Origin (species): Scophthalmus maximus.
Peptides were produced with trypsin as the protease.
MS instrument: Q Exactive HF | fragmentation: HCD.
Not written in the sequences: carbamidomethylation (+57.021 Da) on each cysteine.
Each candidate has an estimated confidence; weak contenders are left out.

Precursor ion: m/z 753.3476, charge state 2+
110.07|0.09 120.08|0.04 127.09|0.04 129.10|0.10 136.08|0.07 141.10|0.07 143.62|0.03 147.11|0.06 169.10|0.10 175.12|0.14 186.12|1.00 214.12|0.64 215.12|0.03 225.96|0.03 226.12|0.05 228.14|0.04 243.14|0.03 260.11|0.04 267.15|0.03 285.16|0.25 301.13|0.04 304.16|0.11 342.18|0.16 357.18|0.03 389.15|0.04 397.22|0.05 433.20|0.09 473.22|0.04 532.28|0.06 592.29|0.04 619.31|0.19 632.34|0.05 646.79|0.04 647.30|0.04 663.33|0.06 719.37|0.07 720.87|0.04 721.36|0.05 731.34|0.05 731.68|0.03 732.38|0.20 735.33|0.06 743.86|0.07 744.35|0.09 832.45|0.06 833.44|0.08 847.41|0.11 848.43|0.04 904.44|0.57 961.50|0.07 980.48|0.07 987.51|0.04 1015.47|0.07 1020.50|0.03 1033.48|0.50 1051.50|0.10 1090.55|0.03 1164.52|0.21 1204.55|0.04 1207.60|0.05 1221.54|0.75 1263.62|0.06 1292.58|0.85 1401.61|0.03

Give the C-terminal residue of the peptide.
Arginine (R)

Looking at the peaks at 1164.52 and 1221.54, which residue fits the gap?
Gap: 57.02 | Match: glycine (G) | Residue mass: 57.02

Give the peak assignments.
ion	m/z
y1	175.12
y2	304.16
y3	433.20
y4	532.28
y5	619.31
y6	732.38
y7	847.41
y8	904.44
y9	1033.48
y10	1164.52
y11	1221.54
y12	1292.58
y12++	646.79
b2	214.12
b3	285.16
b4	342.18
b5	473.22
y9-H2O	1015.47
b3-H2O	267.15
a2	186.12
prec-H2O++	744.35
VAG internal	228.14
AGM internal	260.11
AGME internal	389.15
b2 iso1	215.12

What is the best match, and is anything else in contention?
NVAGMEGDLSVEER
Chance of being right: 99%
Could also be: none

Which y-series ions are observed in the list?
y1, y2, y3, y4, y5, y6, y7, y8, y9, y10, y11 and y12.

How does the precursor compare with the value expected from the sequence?
theoretical_mz=753.3487; error=-1.4 ppm.

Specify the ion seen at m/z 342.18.
The ion b4 accounts for m/z 342.18: the first 4 residues (NVAG), charge 1+.